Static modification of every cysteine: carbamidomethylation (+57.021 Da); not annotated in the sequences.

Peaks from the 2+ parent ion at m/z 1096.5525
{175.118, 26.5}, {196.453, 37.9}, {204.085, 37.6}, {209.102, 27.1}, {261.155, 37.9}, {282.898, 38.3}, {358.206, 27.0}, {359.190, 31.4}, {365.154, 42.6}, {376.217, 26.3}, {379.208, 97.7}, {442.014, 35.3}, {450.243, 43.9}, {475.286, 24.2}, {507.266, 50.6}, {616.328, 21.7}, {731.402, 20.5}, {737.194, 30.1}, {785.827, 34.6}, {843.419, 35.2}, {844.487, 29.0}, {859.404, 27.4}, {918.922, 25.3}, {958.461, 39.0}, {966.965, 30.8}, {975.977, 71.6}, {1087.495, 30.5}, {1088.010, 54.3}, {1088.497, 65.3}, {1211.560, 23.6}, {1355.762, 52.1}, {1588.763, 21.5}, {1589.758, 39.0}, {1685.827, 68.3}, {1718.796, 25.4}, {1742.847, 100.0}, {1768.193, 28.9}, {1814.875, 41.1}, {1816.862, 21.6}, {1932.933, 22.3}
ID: LQHAGPPQEMQMLQQVQTK
Reliability: high
Lower-ranked matches: none
Elemental formula: C93H154N28O29S2; Calculated monoisotopic mass: 2191.0878 Da; Precursor error: +1.2 ppm; Backbone bonds with an ion: 11 of 18; Protein's organism: Sparus aurata; Neutral mass: 2191.090 Da; Order taken from the database: L1-Q2, P7-E9, M10-M12, Q17-K19
Labelled peaks:
{175.118, 26.5} <?>, {196.453, 37.9} <?>, {204.085, 37.6} <?>, {209.102, 27.1} <HA internal>, {261.155, 37.9} <?>, {282.898, 38.3} <?>, {358.206, 27.0} <y3-H2O+>, {359.190, 31.4} <y3-NH3+>, {365.154, 42.6} <?>, {376.217, 26.3} <y3+>, {379.208, 97.7} <b3+>, {442.014, 35.3} <?>, {450.243, 43.9} <b4+>, {475.286, 24.2} <y4+>, {507.266, 50.6} <b5+>, {616.328, 21.7} <?>, {731.402, 20.5} <y6+>, {737.194, 30.1} <?>, {785.827, 34.6} <?>, {843.419, 35.2} <y14++>, {844.487, 29.0} <y7+>, {859.404, 27.4} <b15++>, {918.922, 25.3} <?>, {958.461, 39.0} <b9+>, {966.965, 30.8} <y17-H2O++>, {975.977, 71.6} <y17++>, {1087.495, 30.5} <?>, {1088.010, 54.3} <?>, {1088.497, 65.3} <?>, {1211.560, 23.6} <?>, {1355.762, 52.1} <?>, {1588.763, 21.5} <y13+>, {1589.758, 39.0} <b14+>, {1685.827, 68.3} <y14+>, {1718.796, 25.4} <?>, {1742.847, 100.0} <y15+>, {1768.193, 28.9} <?>, {1814.875, 41.1} <?>, {1816.862, 21.6} <b16+>, {1932.933, 22.3} <y17-H2O+>

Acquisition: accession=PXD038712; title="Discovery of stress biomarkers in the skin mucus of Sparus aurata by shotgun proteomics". Taxonomy: Sparus aurata. The sample: material: skin mucus; treatment: hypoxia. Enzymatic digestion was performed using trypsin. Analysis was carried out on Q Exactive.